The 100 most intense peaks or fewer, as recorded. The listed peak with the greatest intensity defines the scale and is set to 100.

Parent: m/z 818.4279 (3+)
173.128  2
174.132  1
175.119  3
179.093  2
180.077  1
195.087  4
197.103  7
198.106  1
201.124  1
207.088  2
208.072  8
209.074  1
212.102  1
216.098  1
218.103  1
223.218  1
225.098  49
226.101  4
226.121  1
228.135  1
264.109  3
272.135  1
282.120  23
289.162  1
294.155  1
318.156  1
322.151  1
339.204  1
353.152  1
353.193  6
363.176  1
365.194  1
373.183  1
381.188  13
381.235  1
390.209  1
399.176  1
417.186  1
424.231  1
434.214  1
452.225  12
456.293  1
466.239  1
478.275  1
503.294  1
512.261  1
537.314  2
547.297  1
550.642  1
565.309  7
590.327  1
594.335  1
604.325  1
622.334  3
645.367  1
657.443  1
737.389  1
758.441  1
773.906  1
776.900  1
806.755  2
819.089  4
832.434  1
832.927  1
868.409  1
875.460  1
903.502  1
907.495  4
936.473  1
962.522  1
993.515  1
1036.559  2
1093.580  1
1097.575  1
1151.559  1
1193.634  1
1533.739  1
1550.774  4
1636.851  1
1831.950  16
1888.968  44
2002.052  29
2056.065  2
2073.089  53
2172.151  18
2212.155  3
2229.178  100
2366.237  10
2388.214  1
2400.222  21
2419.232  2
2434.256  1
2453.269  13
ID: SHGVALGPAIGWRDEGLFSITNR
Posterior probability: 99%
Elemental formula: C109H169N33O32 | Monoisotopic mass: 2452.2611 Da | Precursor mass error: +0.3 ppm | Source protein: Voltage-gated potassium channel beta subunit family protein (NVIE_029640, A0A060HW33) | Precursor neutral mass: 2452.262 Da | Stretches of unproven order: P8-A9, G11-R13, D14-E15, G16-L17
Labelled peaks: 173.13 SI-CO internal, 174.13 SI-CO internal isotope, 175.12 y1+, 195.09 HG internal, 197.10 a2+, 198.11 a2+ isotope, 201.12 SI internal, 207.09 b2-H2O+, 216.10 TN internal, 225.10 b2+, 226.10 b2+ isotope, 226.12 GPA internal, 228.14 GVA internal, 264.11 b3-H2O+, 272.14 y2-NH3+, 282.12 b3+, 289.16 y2+, 294.16 HGV internal, 339.20 ALGP internal, 353.19 a4+, 363.18 b4-H2O+, 365.19 HGVA internal, 373.18 y3-NH3+, 381.19 b4+, 390.21 y3+, 424.23 a5+, 434.21 b5-H2O+, 452.23 b5+, 503.29 y4+, 537.31 a6+, 547.30 b6-H2O+, 565.31 b6+, 590.33 y5+, 594.34 a7+, 604.33 b7-H2O+, 622.33 b7+, 737.39 y6+, 832.43 y14++, 903.50 b10+, 907.50 y8+, 936.47 y17-NH3++, 1151.56 y10+, 1533.74 y13-NH3+, 1550.77 y13+, 1831.95 y16+, 1888.97 y17+, 2002.05 y18+, 2056.07 y19-NH3+, 2073.09 y19+, 2172.15 y20+, 2212.16 y21-NH3+, 2229.18 y21+, 2366.24 y22+, 2453.27 precursor+

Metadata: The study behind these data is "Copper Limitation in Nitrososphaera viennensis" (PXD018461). This sample is of Nitrososphaera viennensis EN76 origin. The study examines how the soil ammonia-oxidizing archaeon Nitrososphaera viennensis responds to copper limitation induced by the chelator TETA. Transcriptomics compared copper-limited and copper-replete cultures. Proteomics covered only two copper-limited cultures harvested on day 13, with no control proteomes. Protease for the digest: trypsin. Instrument for these spectra: Q Exactive Plus. Charge deconvolution was applied to those fragments whose charge was readable.